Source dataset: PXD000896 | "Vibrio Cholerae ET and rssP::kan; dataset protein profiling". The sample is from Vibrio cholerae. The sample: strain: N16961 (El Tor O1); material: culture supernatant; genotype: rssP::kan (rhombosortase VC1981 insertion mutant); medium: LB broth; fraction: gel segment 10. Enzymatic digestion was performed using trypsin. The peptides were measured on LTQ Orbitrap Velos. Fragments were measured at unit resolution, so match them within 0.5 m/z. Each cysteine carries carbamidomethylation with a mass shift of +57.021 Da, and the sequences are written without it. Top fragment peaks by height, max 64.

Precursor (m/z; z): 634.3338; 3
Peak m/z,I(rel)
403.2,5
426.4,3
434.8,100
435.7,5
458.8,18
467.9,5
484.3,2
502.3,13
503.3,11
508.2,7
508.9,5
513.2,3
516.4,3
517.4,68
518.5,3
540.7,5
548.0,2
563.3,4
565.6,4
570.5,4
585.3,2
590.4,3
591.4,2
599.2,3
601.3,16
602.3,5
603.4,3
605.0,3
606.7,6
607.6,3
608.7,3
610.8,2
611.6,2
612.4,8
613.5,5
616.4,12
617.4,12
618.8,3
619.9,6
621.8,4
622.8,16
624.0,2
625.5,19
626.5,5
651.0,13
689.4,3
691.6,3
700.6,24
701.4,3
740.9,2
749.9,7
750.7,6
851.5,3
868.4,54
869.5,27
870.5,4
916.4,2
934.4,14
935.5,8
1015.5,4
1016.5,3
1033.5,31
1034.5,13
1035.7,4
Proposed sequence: QFQDSGLTGVPAVVVNNR
Confidence: confident, 99%
Monoisotopic mass: 1899.9803 Da; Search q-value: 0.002; Source protein: Thiol:disulfide interchange protein DsbA (dsbA, P32557); Precursor neutral mass: 1899.980 Da
Fragment ions:
403.2	y3
502.3	y4
601.3	y5
868.4	y8
434.8	y8^2+
563.3	y11^2+
619.9	y12^2+
934.4	b9
1033.5	b10
517.4	b10^2+
651.0	b13^2+
700.6	b14^2+
916.4	b9-18
458.8	b9-18^2+
1015.5	b10-18
602.3	y5 isotope
869.5	y8 isotope
935.5	b9 isotope
1034.5	b10 isotope